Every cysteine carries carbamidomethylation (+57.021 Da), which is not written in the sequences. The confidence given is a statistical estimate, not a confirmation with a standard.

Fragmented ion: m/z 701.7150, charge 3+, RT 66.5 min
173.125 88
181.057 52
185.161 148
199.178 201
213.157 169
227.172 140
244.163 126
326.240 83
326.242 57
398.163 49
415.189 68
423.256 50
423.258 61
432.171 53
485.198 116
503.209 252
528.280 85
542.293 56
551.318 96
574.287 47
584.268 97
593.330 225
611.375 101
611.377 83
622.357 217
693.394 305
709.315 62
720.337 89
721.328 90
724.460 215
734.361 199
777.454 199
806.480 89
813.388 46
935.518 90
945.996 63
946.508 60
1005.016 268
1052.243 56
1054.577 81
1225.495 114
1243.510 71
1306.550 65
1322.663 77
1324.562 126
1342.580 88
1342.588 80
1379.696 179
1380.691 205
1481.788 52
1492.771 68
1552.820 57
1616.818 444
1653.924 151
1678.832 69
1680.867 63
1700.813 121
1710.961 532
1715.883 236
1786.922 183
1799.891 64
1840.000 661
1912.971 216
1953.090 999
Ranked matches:
* IVLVGEIGGSNEELAAQYIK: 0.99
Modified residues: none | Monoisotopic mass: 2102.1259 Da | Mass error: -1.3 ppm | Backbone bonds with an ion: 12 of 19 | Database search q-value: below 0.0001 | Source protein: Succinate--CoA ligase [ADP-forming] subunit alpha (sucD, A0A1N5VFX6) | Taxon: Cuniculiplasma divulgatum | Order not shown by the fragments: I1-V2, G5-E6, G9-E12, Y18-K20
Matched peaks: 693.394 (y6) | 622.357 (y5) | 724.460 (b7) | 1380.691 (y13+i) | 1379.696 (y13) | 213.157 (b2) | 551.318 (y4) | 935.518 (y8) | 806.480 (y7) | 611.377 (b6) | 1322.663 (y12) | 1678.832 (y16) | 1492.771 (y14) | 945.996 (y18^2) | 1680.867 (b17) | 423.258 (y3) | 326.242 (b3) | 1552.820 (b16) | 1481.788 (b15)

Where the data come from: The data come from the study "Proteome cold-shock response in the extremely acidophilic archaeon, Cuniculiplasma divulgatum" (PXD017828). Material from Cuniculiplasma divulgatum was analysed. Recorded for this sample: strain: S5 (JCM 30642T); material: cells; medium: modified DSMZ medium 88. Peptides were produced with trypsin as the protease.